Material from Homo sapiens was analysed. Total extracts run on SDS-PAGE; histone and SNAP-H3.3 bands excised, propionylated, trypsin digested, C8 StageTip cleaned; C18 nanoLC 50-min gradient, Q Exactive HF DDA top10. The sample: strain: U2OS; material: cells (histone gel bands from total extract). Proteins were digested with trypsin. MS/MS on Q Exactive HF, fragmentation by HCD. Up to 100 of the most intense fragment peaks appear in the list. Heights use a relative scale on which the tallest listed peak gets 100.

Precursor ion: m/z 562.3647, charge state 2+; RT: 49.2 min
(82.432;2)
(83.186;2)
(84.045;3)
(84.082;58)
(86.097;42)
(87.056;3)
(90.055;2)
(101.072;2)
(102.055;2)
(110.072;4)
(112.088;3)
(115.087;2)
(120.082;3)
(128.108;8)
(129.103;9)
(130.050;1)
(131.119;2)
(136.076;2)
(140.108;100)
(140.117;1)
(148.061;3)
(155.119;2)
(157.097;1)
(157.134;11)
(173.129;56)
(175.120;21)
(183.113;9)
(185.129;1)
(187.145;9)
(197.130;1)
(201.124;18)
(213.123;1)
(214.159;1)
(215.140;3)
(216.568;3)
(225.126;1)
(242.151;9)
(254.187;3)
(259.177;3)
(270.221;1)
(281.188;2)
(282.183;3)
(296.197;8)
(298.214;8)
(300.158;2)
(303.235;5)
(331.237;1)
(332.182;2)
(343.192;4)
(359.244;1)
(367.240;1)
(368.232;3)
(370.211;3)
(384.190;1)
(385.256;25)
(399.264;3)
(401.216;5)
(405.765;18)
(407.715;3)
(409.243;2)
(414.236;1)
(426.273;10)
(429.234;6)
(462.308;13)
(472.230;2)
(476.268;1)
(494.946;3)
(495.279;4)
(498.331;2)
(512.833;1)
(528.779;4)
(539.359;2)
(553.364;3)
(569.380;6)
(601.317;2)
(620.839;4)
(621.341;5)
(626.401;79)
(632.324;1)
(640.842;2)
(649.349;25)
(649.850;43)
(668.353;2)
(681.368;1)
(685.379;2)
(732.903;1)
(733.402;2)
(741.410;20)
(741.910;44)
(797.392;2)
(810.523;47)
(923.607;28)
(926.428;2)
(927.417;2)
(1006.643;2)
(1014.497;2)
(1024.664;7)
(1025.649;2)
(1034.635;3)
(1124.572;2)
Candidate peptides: {"VTLK(+56.03)GK(+56.03)PIR": "90%"}
Modifications: propionylation on K4 and propionylation on K6
Calculated mass: 1122.7125 Da
Explained intensity: 49%
Source protein: LINE-1 retrotransposable element ORF1 protein (L1RE1, Q9UN81)
Protein positions: 240-248
Organism: Homo sapiens
Neutral mass: 1122.715 Da
Residues whose order the peaks leave open: P7-I8
Interpreted peaks: 175.12 y1, 385.26 y3, 569.38 y4, 626.40 y5, 810.52 y6, 405.77 y6(2+), 923.61 y7, 462.31 y7(2+), 1024.66 y8, 512.83 y8(2+), 201.12 b2, 498.33 b4, 368.23 y3-NH3, 1006.64 y8-H2O, 183.11 b2-H2O, 296.20 b3-H2O, 173.13 a2, 553.36 prec-H2O(2+), 187.15 int. TL-CO, 197.13 int. TL-H2O, 215.14 int. TL, 242.15 int. K(+56.03)G, 254.19 int. K(+56.03)P-CO, 270.22 int. LK(+56.03)-CO, 282.18 int. K(+56.03)P, 298.21 int. LK(+56.03), 399.26 int. TLK(+56.03), 426.27 int. K(+56.03)GK(+56.03), 539.36 int. LK(+56.03)GK(+56.03), 86.10 imm(L/I), 112.09 imm(R-NH3)